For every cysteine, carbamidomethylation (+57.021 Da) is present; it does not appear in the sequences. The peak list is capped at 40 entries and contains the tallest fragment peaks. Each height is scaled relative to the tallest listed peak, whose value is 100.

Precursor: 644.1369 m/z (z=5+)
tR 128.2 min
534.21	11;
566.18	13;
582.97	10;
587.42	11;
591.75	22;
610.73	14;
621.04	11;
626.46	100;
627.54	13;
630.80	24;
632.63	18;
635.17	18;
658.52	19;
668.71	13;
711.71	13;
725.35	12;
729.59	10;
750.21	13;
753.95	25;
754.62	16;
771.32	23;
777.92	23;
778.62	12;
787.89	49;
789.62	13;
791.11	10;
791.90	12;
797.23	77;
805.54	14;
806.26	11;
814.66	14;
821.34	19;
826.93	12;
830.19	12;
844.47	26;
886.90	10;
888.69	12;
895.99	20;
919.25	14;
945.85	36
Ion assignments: 658.52 -> y6; 729.59 -> y7; 814.66 -> b16++; 844.47 -> y8; 888.69 -> y16++; 895.99 -> b17++ or y25+++; 945.85 -> b18++
Candidates:
1. GIFLTHGHEHAIGAVSYVLEQLDAPVYGSK(+8.01), 0.90
Modified residues: a heavy SILAC label on K30; Formula: C141[13C]6H222N36[15N]2O43; Theoretical neutral mass: 3215.6495 Da; Intensity explained: 17%; Backbone bonds with an ion: 6 of 29; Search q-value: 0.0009; Source protein: Ribonuclease J 2 (rnj2, Q99UJ7); Position in protein: 71-100; Taxon: Staphylococcus aureus; Precursor neutral mass: 3215.648 Da

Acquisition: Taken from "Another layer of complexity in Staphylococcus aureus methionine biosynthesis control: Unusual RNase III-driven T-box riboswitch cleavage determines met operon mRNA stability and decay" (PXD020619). Origin (species): Staphylococcus aureus subsp. aureus str. Newman. Proteolysis: trypsin. The experiment used CID for fragmentation. Fragment tolerance: 0.5 m/z.